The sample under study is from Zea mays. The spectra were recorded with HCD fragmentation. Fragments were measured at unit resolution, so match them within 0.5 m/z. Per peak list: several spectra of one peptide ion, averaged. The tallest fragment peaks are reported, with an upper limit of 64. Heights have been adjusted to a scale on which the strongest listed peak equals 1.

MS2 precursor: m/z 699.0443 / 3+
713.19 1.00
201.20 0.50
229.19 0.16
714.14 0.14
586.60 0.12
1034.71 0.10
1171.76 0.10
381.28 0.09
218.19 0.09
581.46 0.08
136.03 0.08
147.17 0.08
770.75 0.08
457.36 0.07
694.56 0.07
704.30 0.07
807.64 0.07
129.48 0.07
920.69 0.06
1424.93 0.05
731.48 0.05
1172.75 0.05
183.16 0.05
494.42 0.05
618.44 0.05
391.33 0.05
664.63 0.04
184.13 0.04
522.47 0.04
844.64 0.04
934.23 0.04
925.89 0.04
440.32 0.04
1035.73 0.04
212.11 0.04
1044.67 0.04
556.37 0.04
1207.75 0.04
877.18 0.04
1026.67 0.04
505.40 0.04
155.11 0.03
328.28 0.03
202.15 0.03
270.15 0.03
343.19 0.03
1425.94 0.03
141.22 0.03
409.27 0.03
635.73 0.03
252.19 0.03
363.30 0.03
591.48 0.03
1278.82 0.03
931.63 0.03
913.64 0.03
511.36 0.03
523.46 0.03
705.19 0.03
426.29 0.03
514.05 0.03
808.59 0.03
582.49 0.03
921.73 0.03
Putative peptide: DLNNVDPGVHNLLLSLYAK
P(correct): 0.99
Alternatives: none found
Modifications: none
Elemental formula: C94H151N25O29
Calculated monoisotopic mass: 2094.1110 Da
Intensity explained: 70%
Bond coverage: 16 of 18
Order taken from the database: D1-L2, G8-V9
Fragment annotation: 147.17 is y1 | 218.19 is y2 | 381.28 is y3 | 494.42 is y4 | 581.46 is y5 | 694.56 is y6 | 807.64 is y7 | 920.69 is y8 | 1034.71 is y9 | 1171.76 is y10 | 586.60 is y10²⁺ | 664.63 is y12²⁺ | 1424.93 is y13 | 713.19 is y13²⁺ | 770.75 is y14²⁺ | 877.18 is y16²⁺ | 934.23 is y17²⁺ | 229.19 is b2 | 343.19 is b3 | 457.36 is b4 | 556.37 is b5 | 363.30 is y3-H2O | 440.32 is b4-NH3 | 201.20 is a2 | 582.49 is y5 iso1 | 808.59 is y7 iso1 | 921.73 is y8 iso1 | 1035.73 is y9 iso1 | 1172.75 is y10 iso1 | 1425.94 is y13 iso1